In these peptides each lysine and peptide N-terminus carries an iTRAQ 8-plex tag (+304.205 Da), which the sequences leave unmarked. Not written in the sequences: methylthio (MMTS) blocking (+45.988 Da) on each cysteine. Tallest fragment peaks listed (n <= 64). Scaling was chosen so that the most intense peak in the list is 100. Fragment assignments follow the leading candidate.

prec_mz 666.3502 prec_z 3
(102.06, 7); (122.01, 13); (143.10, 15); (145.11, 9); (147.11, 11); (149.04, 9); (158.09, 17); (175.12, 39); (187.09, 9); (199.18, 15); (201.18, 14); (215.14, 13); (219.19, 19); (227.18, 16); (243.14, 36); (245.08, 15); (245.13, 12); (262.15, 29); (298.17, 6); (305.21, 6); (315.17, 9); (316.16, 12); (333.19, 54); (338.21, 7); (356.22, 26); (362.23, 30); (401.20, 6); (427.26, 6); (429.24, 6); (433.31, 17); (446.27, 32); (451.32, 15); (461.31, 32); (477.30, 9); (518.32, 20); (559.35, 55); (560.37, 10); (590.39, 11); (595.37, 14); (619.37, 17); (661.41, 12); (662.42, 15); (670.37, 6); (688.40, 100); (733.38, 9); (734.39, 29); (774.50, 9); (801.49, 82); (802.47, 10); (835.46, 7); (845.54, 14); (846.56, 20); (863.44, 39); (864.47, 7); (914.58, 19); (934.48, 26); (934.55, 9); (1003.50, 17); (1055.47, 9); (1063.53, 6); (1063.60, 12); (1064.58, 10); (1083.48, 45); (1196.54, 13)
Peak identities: 175.12: y1 +R; 262.15: y2 +S; 333.19: y3 +A; 446.27: y4 +L; 559.35: y5 +I; 688.40: y6 +E; 801.49: y7 +I; 914.58: y8 +L; 362.23: b1 +G; 461.31: b2 +V; 518.32: b3 +G; 619.37: b4 +T; 734.39: b5 +D; 863.44: b6 +E; 934.48: b7 +A; 1083.48: b8 +C; 1196.54: b9 +L; 158.09: y1-17; 315.17: y3-18; 316.16: y3-17; 429.24: y4-17; 433.31: a2; 215.14: internal IE-28; 243.14: internal IE; 245.08: internal DE; 356.22: internal LIE; 102.06: immonium E
Likeliest peptide: GVGTDEACLIEILASR
Certainty: almost certain
Modified residues: only the fixed ones; Molecular formula: C77[13C]7H145N22[15N]O28S2; Monoisotopic mass: 1996.0276 Da; Backbone bonds with an ion: 15 of 15; From protein: Annexin A11 (ANXA11, P50995); Taxon: Homo sapiens; Observed mass: 1996.029 Da; Order not fixed by the main ion series: none

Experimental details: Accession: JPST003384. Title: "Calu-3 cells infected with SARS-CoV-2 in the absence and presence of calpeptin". The sample was taken from Homo sapiens. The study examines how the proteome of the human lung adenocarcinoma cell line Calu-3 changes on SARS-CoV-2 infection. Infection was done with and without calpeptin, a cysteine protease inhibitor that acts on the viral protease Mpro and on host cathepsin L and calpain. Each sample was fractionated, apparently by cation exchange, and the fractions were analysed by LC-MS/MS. Sample details: strain: Calu-3; material: cells. Proteins were subjected to digestion with trypsin. Spectra from TripleTOF 5600.